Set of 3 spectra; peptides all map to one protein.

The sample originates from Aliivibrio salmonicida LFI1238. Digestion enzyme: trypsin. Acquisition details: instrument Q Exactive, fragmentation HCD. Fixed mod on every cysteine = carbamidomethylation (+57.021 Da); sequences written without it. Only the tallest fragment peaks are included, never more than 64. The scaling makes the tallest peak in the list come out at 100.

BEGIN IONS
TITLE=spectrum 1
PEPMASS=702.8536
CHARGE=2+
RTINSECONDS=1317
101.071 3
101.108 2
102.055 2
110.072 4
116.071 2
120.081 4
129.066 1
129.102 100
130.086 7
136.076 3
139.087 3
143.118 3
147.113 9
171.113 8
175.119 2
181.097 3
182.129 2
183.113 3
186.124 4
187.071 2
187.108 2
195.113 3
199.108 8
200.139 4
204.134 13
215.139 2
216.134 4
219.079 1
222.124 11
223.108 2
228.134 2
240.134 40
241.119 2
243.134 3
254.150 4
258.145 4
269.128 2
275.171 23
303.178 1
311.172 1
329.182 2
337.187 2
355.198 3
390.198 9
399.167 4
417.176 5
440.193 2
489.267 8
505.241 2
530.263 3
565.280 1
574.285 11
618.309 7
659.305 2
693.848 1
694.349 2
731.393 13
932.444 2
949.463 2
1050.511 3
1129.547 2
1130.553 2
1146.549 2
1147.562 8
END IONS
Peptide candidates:
1. EKPTW[+31.9898]IEVDAGK [90%]
Peak identities:
147.113 y1
204.134 y2
275.171 y3
390.198 y4
489.267 y5
618.309 y6
731.393 y7
949.463 y8
1050.511 y9
1147.562 y10
574.285 y10²⁺
258.145 b2
355.198 b3
129.102 y1-H2O
130.086 y1-NH3
186.124 y2-H2O
187.108 y2-NH3
932.444 y8-NH3
1129.547 y10-H2O
565.280 y10-H2O²⁺
240.134 b2-H2O
241.119 b2-NH3
337.187 b3-H2O
102.055 a1
693.848 precursor-H2O²⁺
101.071 internal AG-CO
129.066 internal AG
171.113 internal PT-CO
181.097 internal PT-H2O
187.071 internal DA
199.108 internal PT
215.139 internal IE-CO
243.134 internal IE
399.167 internal PTW[+31.9898]-H2O
417.176 internal PTW[+31.9898]
530.263 internal PTW[+31.9898]I
659.305 internal PTW[+31.9898]IE
101.108 K immonium
694.349 precursor-H2O²⁺ M+1
1130.553 y10-H2O M+1

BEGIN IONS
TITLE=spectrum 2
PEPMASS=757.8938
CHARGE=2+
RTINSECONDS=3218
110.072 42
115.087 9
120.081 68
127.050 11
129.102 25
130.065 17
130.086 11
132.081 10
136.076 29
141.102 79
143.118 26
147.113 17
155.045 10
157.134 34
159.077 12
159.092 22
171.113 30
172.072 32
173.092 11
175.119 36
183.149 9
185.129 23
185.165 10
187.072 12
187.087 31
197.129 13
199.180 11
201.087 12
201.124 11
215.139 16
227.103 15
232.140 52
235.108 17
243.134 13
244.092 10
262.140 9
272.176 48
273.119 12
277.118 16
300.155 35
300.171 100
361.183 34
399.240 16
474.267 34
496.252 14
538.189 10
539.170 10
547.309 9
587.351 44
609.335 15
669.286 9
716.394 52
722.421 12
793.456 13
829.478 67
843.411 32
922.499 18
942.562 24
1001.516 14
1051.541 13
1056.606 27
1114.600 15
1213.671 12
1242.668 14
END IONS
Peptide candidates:
1. GNTGENLLQ[+0.9840]LLEGR [99%]
Peak identities:
175.119 y1
232.140 y2
361.183 y3
474.267 y4
587.351 y5
716.394 y6
829.478 y7
942.562 y8
1056.606 y9
1242.668 y11
172.072 b2
273.119 b3
155.045 b2-NH3
669.286 b7-NH3
300.155 internal LEG

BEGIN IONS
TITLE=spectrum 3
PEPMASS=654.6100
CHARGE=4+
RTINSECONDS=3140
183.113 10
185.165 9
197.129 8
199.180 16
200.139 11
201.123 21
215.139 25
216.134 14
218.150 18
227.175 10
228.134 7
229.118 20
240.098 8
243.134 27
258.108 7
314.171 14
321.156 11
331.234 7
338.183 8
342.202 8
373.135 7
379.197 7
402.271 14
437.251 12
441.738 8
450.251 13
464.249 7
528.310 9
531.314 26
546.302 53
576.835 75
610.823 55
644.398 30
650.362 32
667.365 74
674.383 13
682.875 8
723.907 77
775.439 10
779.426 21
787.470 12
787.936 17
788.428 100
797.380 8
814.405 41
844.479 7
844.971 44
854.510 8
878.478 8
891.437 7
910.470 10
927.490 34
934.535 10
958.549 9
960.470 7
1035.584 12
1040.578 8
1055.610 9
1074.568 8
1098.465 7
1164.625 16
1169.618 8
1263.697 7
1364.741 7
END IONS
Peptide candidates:
1. IKGNTGENLLQ[+0.9840]LLEGRLDNVVYR [98%]
Peak identities:
338.183 y2
437.251 y3
650.362 y5
878.478 y7
546.302 y9²⁺
610.823 y10²⁺
667.365 y11²⁺
723.907 y12²⁺
788.428 y13²⁺
844.971 y14²⁺
814.405 b8
927.490 b9
464.249 b9²⁺
1040.578 b10
1169.618 b11
321.156 y2-NH3
1074.568 y9-NH3
779.426 y13-H2O²⁺
797.380 b8-NH3
910.470 b9-NH3
199.180 internal LL-CO
200.139 internal NL-CO
201.123 internal LD-CO
215.139 internal LQ[+0.9840]-CO
227.175 internal LL
228.134 internal NL
229.118 internal LD
243.134 internal LQ[+0.9840]

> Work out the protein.
Small ribosomal subunit protein uS4 (rpsD, B6EPU8).

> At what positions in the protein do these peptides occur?
IKGNTGENLLQLLEGRLDNVVYR (82-104), GNTGENLLQLLEGR (84-97), EKPTWIEVDAGK (166-177).

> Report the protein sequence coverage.
They account for 35 of the protein's 206 residues (17%).